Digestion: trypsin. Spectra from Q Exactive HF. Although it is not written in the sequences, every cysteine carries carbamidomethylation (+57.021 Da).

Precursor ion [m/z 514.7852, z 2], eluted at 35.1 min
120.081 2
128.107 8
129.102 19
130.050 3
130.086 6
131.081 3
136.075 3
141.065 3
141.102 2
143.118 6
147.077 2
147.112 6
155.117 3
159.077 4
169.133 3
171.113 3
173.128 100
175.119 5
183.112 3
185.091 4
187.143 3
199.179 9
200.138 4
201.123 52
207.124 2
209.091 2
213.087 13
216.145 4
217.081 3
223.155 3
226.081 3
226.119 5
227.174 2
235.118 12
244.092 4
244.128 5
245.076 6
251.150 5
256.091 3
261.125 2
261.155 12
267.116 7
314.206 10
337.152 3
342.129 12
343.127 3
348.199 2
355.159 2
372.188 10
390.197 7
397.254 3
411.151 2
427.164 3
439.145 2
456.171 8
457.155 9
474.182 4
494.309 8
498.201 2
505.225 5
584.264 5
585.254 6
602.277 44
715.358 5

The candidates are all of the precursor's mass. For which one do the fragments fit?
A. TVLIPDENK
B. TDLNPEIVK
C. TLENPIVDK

A, i.e. TVLIPDENK. A count of matched b and y ions gives 8 for A, 2 for B and 1 for C.

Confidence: 0.99
Matched peaks:
173.128	a2
201.123	b2
602.277	y5
129.102	y1-H2O
213.087	int PD
261.155	y2
342.129	int PDE
314.206	b3
372.188	y3-H2O
199.179	int LI-CO
456.171	int PDEN
390.197	y3
147.112	y1
130.086	y1-NH3
245.076	int DE
585.254	y5-NH3
505.225	y4
244.128	y2-NH3
715.358	y6
584.264	y5-H2O
185.091	int PD-CO
244.092	int EN
217.081	int DE-CO
183.112	b2-H2O
226.081	int EN-H2O
227.174	int LI